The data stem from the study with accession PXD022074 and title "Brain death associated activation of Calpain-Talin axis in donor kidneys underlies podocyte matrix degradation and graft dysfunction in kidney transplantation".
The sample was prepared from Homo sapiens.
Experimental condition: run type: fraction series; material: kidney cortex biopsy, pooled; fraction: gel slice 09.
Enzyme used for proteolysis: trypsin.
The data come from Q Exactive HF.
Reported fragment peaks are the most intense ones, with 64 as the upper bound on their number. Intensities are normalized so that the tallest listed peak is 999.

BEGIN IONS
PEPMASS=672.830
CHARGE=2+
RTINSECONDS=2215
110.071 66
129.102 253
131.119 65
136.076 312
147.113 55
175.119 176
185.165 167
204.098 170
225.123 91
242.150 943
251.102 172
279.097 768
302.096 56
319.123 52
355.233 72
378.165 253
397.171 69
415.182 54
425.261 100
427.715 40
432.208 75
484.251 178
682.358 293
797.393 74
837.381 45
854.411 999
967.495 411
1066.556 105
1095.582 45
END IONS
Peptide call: YDVIGDQEHLR (0.99)
Molecular formula: C58H89N17O20; Theoretical neutral mass: 1343.6470 Da; Explained intensity: 64%; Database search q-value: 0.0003; Species: Homo sapiens; Observed mass: 1343.645 Da; Residues the ladder does not order: Y1-D2, Q7-E8, H9-L10
Labelled peaks:
854.411: y7
279.097: b2
967.495: y8
136.076: immonium Y
682.358: y5
378.165: b3
484.251: y8 2+
175.119: y1
251.102: a2
1066.556: y9
425.261: y3
797.393: y6
110.071: immonium H
837.381: y7-NH3